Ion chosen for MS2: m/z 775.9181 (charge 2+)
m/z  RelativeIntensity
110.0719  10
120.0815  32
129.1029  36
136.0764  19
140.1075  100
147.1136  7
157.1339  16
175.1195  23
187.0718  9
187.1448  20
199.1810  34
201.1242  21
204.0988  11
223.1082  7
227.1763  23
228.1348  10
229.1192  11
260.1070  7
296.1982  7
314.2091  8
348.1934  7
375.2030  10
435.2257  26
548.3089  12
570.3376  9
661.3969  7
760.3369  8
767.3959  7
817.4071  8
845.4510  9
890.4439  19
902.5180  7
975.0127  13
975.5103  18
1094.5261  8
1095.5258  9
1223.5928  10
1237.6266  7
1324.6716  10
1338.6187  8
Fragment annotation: 204.0988 -> y2 +NA, 890.4439 -> y8, 1237.6266 -> y10 +YK(+56.03), 1324.6716 -> y11 +S, 227.1763 -> b2 +IL, 314.2091 -> b3 +S, 661.3969 -> b5 +YK(+56.03), 187.0718 -> y2-NH3, 760.3369 -> y7-NH3, 296.1982 -> b3-H2O, 199.1810 -> a2, 435.2257 -> int. SYK(+56.03), 548.3089 -> int. LSYK(+56.03), 136.0764 -> Imm-Y
Matches:
1) ILSYK(+56.03)IGKEMQNA | 0.40
2) another sequence or form | 0.60
Neutral mass: 1549.822 Da

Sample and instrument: Sample origin: Homo sapiens. Sample conditions: strain: U2OS; material: cells (histone gel bands from total extract). Proteins were subjected to digestion with trypsin. Mass spectrometer Q Exactive HF, fragmentation HCD.